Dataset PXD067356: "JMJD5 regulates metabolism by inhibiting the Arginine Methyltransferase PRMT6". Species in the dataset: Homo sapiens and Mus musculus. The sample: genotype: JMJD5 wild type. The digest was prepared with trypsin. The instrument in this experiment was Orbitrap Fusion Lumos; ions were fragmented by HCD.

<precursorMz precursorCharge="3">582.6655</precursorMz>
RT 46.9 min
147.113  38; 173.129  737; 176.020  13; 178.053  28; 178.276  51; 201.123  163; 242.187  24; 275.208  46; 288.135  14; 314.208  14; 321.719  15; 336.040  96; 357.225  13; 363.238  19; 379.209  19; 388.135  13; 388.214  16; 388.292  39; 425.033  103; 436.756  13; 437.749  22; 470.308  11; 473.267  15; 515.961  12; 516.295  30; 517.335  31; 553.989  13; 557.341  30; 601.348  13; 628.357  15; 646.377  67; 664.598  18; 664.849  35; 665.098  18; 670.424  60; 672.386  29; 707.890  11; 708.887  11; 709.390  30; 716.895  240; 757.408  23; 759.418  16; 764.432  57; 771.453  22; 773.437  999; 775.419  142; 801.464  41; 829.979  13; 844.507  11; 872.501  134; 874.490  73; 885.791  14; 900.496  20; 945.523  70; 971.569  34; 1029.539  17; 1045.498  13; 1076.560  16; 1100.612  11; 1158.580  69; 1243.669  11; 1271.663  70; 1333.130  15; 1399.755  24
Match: SIISRLMAVEEELKK
ID confidence: 0.99
Molecular formula: C76H136N20O24S
Bonds covered: 13 of 14
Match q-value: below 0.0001
Precursor neutral mass: 1744.975 Da
Peak identities:
y1: 147.113
a2: 173.129
b2: 201.123
internal-LK: 242.187
y2: 275.208
b3: 314.208
internal-ISR: 357.225
y6-H2O++: 379.209
internal-EEE: 388.135
y6++: 388.214
y3: 388.292
b8++: 436.756
y7++: 437.749
internal-IISR: 470.308
y8++: 473.267
y13+++: 515.961
y4: 517.335
b5: 557.341
y5: 646.377
b6: 670.424
y12-H2O++: 707.890
y12++: 716.895
y6-H2O: 757.408
y13-H2O++: 764.432
y13++: 773.437
y6: 775.419
b7: 801.464
y14++: 829.979
a8: 844.507
b8: 872.501
y7: 874.490
y8: 945.523
b9: 971.569
y9: 1076.560
b10: 1100.612